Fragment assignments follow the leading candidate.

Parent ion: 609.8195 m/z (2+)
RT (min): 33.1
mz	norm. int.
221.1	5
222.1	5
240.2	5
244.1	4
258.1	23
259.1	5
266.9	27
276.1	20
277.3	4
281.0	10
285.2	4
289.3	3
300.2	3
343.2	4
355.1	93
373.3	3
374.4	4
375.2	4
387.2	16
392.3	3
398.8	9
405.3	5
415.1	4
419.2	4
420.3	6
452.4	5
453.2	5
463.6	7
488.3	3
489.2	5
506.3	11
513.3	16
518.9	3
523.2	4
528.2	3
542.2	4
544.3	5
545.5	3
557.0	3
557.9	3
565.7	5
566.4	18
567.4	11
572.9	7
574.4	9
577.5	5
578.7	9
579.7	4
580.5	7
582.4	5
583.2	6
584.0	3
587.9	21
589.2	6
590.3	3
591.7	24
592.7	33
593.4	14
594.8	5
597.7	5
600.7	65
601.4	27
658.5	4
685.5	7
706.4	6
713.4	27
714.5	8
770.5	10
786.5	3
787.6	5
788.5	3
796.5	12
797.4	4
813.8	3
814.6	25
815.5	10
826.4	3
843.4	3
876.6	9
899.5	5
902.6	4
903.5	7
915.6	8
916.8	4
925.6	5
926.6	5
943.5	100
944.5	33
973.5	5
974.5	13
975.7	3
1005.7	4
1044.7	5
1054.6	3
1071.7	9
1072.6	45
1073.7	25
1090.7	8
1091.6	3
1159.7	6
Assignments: y2-H2O (258.1), y2 (276.1), b2 (343.2), y3-H2O (387.2), y3 (405.3), y4-H2O (488.3), y4 (506.3), b4 (513.3), b5-H2O (582.4), b5-NH3 (583.2), b5-NH3 13C (584.0), precursor-H2O++ (600.7), y6 (706.4), b6 (713.4), b6 13C (714.5), a7 (786.5), b7-H2O (796.5), b7 (814.6), b7 13C (815.5), y8 (876.6), a8 (915.6), b8-H2O (925.6), b8-NH3 (926.6), b8 (943.5), b8 13C (944.5), b9-H2O (1054.6), b9 (1072.6), b9 13C (1073.7)
Best hit: [Carbamidomethyl]-REGLSLTEEK (85%)
Molecular formula: C50H87N15O20; Monoisotopic mass: 1217.6252 Da; Intensity explained: 46%; Cleavages seen: 6 of 9; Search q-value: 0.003; From protein: Acetoin:2,6-dichlorophenolindophenol oxidoreductase subunit alpha (acoA, O31404); Protein positions: 6-15; Taxon: Bacillus subtilis; Precursor neutral mass: 1217.624 Da; Order not fixed by the main ion series: R1-E2, G3-L4, S5-L6

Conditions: Organism: Bacillus subtilis subsp. subtilis str. 168. Sample conditions: strain: 168 trp+; material: cells; extract: Lys-C digest; method: LTQ Orbitrap Elite, CID. Peptides were fragmented with CID. Fragments were measured at unit resolution, so match them within 0.5 m/z.